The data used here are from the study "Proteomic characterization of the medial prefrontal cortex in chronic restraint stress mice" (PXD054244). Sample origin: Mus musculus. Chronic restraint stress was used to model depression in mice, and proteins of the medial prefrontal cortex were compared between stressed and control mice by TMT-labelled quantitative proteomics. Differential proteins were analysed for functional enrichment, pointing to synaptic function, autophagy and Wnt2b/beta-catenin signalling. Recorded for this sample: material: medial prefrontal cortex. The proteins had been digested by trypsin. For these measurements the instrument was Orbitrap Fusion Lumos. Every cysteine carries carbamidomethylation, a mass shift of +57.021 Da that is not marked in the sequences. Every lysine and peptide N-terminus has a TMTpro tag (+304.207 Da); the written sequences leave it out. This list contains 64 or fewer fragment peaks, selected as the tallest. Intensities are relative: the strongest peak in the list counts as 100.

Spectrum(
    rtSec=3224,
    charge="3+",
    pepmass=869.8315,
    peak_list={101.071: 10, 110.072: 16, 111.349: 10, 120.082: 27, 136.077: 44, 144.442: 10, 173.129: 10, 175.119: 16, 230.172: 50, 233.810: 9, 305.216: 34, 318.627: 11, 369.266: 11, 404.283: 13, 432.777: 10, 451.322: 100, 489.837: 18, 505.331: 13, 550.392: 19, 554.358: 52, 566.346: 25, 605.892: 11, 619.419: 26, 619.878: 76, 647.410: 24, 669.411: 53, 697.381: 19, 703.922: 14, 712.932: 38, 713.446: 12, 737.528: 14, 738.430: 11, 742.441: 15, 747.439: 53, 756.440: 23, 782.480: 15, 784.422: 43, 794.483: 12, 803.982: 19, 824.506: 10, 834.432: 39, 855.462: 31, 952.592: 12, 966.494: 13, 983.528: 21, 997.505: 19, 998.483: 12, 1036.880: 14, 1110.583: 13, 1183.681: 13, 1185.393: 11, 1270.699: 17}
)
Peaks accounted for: y1 451.322; y2 566.346; y3 697.381; y4 784.422; y5 855.462; y6 983.528; b1 737.528; b1++ 369.266; b3++ 489.837; b4++ 554.358; b5++ 619.878; b6++ 669.411; b7++ 712.932; b8++ 756.440; y6-NH3 966.494; b7-H2O++ 703.922; b8-H2O++ 747.439; b9-H2O++ 803.982; Imm-Q 101.071; whole tag 305.216
Possible peptides:
  KLQEMVSSIQASMDK | 99%
PTMs: only the fixed ones
Molecular formula: C94[13C]21H198N22[15N]6O34S2
Calculated mass: 2606.4593 Da
Precursor error: +5.1 ppm
Explained intensity: 55%
Protein: Deubiquitinating protein VCPIP1 (Vcpip1, Q8CDG3)
Precursor neutral mass: 2606.473 Da
Residues the ladder does not order: L2-Q3